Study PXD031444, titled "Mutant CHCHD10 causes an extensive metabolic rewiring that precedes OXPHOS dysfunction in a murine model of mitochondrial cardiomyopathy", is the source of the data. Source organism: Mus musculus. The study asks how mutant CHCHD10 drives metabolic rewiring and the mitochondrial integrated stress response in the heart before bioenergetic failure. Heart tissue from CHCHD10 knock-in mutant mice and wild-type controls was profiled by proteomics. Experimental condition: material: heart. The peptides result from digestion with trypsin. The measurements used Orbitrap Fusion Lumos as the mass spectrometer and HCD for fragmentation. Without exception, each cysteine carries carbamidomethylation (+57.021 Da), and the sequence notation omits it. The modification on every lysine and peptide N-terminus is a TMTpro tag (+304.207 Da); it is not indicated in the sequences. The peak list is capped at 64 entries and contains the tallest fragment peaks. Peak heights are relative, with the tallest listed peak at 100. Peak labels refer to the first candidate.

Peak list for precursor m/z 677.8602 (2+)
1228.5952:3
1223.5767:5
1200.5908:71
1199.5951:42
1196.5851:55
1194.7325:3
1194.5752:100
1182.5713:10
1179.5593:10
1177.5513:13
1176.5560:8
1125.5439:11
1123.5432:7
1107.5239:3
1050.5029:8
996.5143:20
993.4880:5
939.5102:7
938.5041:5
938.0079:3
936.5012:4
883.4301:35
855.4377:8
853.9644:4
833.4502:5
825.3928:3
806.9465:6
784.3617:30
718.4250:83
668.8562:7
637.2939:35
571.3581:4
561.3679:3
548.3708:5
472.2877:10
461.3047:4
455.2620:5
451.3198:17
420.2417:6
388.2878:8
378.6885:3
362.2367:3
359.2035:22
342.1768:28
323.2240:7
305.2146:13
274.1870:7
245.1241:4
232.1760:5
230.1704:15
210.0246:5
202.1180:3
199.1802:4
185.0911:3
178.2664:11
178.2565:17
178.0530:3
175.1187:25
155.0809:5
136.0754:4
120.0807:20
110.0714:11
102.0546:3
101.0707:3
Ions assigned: 175.1187 [y_1+ +R] | 359.2035 [y_3+ +PS] | 472.2877 [y_4+ +L] | 571.3581 [y_5+ +V] | 718.4250 [y_6+ +F] | 833.4502 [y_7+ +D] | 993.4880 [y_8+ +C] | 362.2367 [b_1+ +G] | 637.2939 [b_3+ +CD] | 784.3617 [b_4+ +F] | 883.4301 [b_5+ +V] | 996.5143 [b_6+ +L] | 245.1241 [y_2-NH3+] | 342.1768 [y_3-NH3+] | 455.2620 [y_4-NH3+] | 855.4377 [a_5+] | 668.8562 [precursor-H2O++] | 120.0807 [immonium F] | 305.2146 [intact tag]
Potential peptides: {"GCDFVLPSR": "99%"}
Modified residues: only the fixed ones
Theoretical neutral mass: 1353.7036 Da
Mass error: +1.7 ppm
Explained intensity: 40%
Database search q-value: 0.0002
Taxon: Mus musculus
Stretches of unproven order: P7-S8